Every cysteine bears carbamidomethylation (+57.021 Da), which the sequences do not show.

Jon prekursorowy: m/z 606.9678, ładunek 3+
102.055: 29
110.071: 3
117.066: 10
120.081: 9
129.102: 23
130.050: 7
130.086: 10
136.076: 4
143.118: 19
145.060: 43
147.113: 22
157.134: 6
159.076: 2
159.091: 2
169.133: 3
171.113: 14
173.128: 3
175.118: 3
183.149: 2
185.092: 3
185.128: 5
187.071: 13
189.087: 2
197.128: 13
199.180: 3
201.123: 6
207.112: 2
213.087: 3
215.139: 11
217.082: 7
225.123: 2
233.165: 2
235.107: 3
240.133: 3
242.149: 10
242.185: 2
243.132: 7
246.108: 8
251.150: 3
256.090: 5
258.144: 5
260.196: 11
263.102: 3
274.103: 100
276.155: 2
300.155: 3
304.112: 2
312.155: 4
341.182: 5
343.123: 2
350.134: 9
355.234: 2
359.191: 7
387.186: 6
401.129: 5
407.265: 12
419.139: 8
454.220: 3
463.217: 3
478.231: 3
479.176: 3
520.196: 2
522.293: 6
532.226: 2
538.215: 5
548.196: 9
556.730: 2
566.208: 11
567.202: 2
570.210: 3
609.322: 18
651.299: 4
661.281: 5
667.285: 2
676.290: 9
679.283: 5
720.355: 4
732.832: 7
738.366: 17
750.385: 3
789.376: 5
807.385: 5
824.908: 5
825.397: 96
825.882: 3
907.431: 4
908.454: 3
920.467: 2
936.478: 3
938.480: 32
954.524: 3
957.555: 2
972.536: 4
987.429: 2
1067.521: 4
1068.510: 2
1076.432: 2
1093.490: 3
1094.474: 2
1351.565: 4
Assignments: immonium E 102.055, y1-H2O 129.102, y1 147.113, a2 143.118, b2 171.113, b3 242.149, y1-NH3 130.086, y12²⁺ 676.290, y13²⁺ 732.832, y14²⁺ 789.376, y2-H2O 258.144, y12 1351.565, y8 907.431, y4 478.231, y8²⁺ 454.220, y10 1093.490, y2 276.155, b4 355.234, y12-H2O²⁺ 667.285
Putative peptide: AVALIEEADSRADMAEK
Match confidence: high, 99%
Mods: none
Elemental formula: C75H127N21O29S
Calculated monoisotopic mass: 1817.8829 Da
Error: -0.7 ppm
Explained intensity: 21%
Backbone bonds with an ion: 9 of 16
From protein: Paramyosin (DPMN_112278, A0A9D4QQI0)
Observed mass: 1817.882 Da

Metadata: Biological source: Dreissena rostriformis bugensis. Experimental condition: material: digestive gland. The sample was digested using trypsin. MS instrument: Q Exactive HF-X.